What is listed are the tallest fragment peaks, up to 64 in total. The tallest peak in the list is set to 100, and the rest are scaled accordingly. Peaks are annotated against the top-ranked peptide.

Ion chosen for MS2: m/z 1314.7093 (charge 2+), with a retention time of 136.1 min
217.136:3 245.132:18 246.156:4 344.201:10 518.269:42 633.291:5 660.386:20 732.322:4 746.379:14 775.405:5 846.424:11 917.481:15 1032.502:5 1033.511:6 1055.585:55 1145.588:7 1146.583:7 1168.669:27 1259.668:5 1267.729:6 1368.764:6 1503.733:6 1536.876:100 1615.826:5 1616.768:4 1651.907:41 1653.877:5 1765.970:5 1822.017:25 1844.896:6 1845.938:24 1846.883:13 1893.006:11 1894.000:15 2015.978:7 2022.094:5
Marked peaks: a2 = 217.14 | b2 = 245.13 | b3 = 344.20 | y5 = 518.27 | y6 = 633.29 | y7 = 746.38 | b9-H2O = 846.42 | y10 = 1055.59 | y11 = 1168.67 | y12 = 1267.73 | y15 = 1536.88 | y16 = 1651.91 | b18-H2O = 1765.97 | y18 = 1822.02
Candidates:
1. LMVYTGAAGIDPATVLPLVIDAGTNR (strong)
PTMs: none; Chemical formula: C117H194N30O36S; Precursor mass error: +1.8 ppm; Bond coverage: 11 of 25; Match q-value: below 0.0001; Observed mass: 2627.404 Da; Stretches of unproven order: L1-M2, Y4-A8, G9-I10, P12-T14, P17-V19, A22-R26

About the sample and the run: This one is from Streptococcus mutans serotype C. Sample details: material: cytoplasmic membrane; medium: Terleckyj defined medium; genotype: sfp deletion. The sample was digested using trypsin. The instrument was Q Exactive HF.